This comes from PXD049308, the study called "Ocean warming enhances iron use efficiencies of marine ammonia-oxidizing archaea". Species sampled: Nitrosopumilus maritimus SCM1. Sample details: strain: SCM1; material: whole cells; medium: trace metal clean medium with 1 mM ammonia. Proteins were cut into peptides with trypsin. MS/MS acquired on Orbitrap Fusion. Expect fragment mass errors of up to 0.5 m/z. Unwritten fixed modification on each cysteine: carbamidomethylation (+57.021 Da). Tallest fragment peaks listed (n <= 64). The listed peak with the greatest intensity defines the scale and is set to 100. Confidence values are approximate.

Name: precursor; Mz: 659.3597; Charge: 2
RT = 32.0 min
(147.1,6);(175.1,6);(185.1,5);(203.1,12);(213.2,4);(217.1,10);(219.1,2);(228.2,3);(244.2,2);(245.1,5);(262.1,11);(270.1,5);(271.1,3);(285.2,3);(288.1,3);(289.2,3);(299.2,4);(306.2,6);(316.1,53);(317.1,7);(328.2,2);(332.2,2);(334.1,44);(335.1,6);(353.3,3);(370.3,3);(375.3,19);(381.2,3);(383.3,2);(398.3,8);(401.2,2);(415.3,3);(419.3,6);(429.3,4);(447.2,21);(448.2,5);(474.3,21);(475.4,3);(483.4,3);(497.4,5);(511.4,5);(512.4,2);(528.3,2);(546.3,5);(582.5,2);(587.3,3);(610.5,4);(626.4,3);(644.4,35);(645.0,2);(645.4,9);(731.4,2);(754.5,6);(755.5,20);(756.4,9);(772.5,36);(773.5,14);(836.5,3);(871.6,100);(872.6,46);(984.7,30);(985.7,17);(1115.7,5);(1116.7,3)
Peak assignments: [(147.1, "y1 +K"), (262.1, "y2 +D"), (375.3, "y3 +L"), (474.3, "y4 +V"), (587.3, "y5 +I"), (644.4, "y6 +G"), (772.5, "y7 +Q"), (871.6, "y8 +V"), (984.7, "y9 +I"), (1115.7, "y10 +M"), (203.1, "b2 +DS"), (334.1, "b3 +M"), (447.2, "b4 +I"), (546.3, "b5 +V"), (731.4, "b7 +QG"), (244.2, "y2-H2O"), (245.1, "y2-NH3"), (626.4, "y6-H2O"), (754.5, "y7-H2O"), (755.5, "y7-NH3"), (185.1, "b2-H2O"), (316.1, "b3-H2O"), (429.3, "b4-H2O"), (528.3, "b5-H2O"), (175.1, "a2"), (306.2, "a3"), (419.3, "a4"), (448.2, "b4 iso1"), (475.4, "y4 iso1"), (756.4, "y7-NH3 iso1"), (773.5, "y7 iso1"), (872.6, "y8 iso1"), (985.7, "y9 iso1"), (1116.7, "y10 iso1")]
Possible sequences:
- DSMIVQGIVLDK - 0.99
Modifications: none
Monoisotopic mass: 1316.7010 Da
Mass error: +2.9 ppm
Bond coverage: 10 of 11
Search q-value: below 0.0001
Species: Nitrosopumilus maritimus
Measured neutral mass: 1316.705 Da